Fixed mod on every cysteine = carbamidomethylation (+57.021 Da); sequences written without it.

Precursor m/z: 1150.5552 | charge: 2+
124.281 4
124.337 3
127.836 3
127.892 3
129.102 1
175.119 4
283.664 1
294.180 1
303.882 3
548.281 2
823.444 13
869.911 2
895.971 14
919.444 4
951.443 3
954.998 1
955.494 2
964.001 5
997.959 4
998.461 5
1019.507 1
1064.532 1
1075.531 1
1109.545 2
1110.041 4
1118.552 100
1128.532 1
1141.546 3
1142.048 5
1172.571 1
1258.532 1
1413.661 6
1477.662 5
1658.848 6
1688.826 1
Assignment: VAVEAPM(+15.99)REEYADFKPFER
Estimated probability: 90%
Other contenders: none found
Mods: oxidation on M7 | Molecular formula: C103H154N26O32S | Bond coverage: 5 of 18 | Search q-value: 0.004 | Protein match: Reticulon-4 (RTN4, Q9NQC3) | Protein positions: 374-392 | Species: Homo sapiens
Peaks accounted for: 1118.552 precursor-CH4SO²⁺ | 823.444 y6 | 1413.661 b13-CH4SO | 1142.048 precursor-NH3²⁺ | 1477.662 b13 | 919.444 y15-CH4SO²⁺ | 175.119 y1 | 951.443 y15²⁺ | 1141.546 precursor-H2O²⁺ | 548.281 y4 | 1688.826 b15-CH4SO | 1172.571 y9 | 1128.532 b10 | 1064.532 b10-CH4SO

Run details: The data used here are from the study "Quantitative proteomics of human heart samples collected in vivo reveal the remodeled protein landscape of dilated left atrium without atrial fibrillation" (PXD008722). Organism of origin: Homo sapiens. Experimental condition: material: right atrium biopsy; clinical group: mitral valve regurgitation; fraction: 1. enzyme=trypsin. Spectra were recorded on Q Exactive using HCD fragmentation.